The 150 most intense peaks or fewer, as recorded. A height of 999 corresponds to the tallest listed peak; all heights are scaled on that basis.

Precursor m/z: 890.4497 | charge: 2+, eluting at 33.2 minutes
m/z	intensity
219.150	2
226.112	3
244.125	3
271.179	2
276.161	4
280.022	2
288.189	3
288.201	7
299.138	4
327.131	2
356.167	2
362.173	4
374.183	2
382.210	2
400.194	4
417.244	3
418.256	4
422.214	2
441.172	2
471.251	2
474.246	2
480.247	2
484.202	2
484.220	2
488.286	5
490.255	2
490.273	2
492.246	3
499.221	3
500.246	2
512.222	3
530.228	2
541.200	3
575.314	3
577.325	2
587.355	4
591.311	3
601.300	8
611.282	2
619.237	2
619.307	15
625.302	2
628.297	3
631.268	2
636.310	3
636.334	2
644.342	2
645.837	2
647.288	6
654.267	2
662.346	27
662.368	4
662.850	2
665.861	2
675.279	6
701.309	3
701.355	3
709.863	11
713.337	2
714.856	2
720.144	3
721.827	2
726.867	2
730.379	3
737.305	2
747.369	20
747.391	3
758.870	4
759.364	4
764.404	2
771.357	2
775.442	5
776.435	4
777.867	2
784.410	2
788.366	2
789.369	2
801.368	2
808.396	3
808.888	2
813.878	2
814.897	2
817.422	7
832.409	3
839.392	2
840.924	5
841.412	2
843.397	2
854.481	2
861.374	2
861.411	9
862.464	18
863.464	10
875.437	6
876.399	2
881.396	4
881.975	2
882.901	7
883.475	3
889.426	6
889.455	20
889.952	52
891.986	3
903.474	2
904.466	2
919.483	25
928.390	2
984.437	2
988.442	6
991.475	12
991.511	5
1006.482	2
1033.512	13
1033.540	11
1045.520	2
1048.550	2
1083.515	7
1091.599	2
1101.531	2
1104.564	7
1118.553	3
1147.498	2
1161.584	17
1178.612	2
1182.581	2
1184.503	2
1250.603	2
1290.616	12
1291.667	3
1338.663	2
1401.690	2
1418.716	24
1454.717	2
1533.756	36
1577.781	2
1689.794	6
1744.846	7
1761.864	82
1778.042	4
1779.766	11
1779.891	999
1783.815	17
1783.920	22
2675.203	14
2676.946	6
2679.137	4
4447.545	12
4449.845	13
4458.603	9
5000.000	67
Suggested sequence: VFDKEQNGSISSAELR
Conf.: fairly high
Modified residues: none
Monoisotopic mass: 1778.8799 Da
Precursor error: +2.8 ppm
Cleavages seen: 14 of 15
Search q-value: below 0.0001
Precursor neutral mass: 1778.885 Da
Ions assigned: 288.201 -> y2+, 417.244 -> y3+, 488.286 -> y4+, 575.314 -> y5+, 662.346 -> y6+, 775.442 -> y7+, 862.464 -> y8+, 919.483 -> y9+, 1033.540 -> y10+, 1161.584 -> y11+, 1290.616 -> y12+, 1418.716 -> y13+, 709.863 -> y13++, 1533.756 -> y14+, 840.924 -> y15++, 362.173 -> b3+, 490.273 -> b4+, 619.307 -> b5+, 747.369 -> b6+, 861.411 -> b7+, 1118.553 -> b10+, 271.179 -> y2-NH3+, 471.251 -> y4-NH3+, 644.342 -> y6-H2O+, 1401.690 -> y13-NH3+, 701.355 -> y13-NH3++, 758.870 -> y14-NH3++, 832.409 -> y15-NH3++, 601.300 -> b5-H2O+, 843.397 -> b7-H2O+, 988.442 -> b9-NH3+, 1101.531 -> b10-NH3+, 219.150 -> a2+, 591.311 -> a5+, 1779.891 -> prec+, 863.464 -> y8+ isotope
Likely also present: YYNAYLSSDDGNIRK [z=2] - 327.131 -> b2+, 675.279 -> b5+, 788.366 -> b6+, 991.475 -> y9+, 1104.564 -> y10+, 1338.663 -> y12+

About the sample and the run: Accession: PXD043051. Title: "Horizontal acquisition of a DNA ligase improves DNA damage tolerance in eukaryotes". Species: Adineta vaga. Recorded for this sample: material: whole animal soluble protein extract. The digesting enzyme was trypsin. Which instrument? timsTOF Pro.